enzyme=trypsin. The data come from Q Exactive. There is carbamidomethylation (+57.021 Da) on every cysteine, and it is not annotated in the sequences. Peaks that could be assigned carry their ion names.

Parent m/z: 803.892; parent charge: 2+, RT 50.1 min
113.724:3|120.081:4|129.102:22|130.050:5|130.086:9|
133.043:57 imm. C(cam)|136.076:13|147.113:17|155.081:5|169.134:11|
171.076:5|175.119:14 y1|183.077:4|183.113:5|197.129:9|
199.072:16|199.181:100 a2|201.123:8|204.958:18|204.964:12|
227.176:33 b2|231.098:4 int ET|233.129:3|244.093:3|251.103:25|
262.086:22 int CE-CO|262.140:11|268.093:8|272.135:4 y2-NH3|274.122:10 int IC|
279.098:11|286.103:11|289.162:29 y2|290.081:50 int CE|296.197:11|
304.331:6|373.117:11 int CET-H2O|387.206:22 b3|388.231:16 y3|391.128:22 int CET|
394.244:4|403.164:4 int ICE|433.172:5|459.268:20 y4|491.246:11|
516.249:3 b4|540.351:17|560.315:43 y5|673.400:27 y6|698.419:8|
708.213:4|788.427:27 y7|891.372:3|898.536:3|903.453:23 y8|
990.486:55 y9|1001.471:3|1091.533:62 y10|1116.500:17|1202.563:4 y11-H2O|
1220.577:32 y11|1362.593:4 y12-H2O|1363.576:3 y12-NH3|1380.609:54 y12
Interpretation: IICETSDDITAVNR (very strong)
Mods: only the fixed ones; Calculated mass: 1605.7668 Da; Bonds covered: 12 of 13; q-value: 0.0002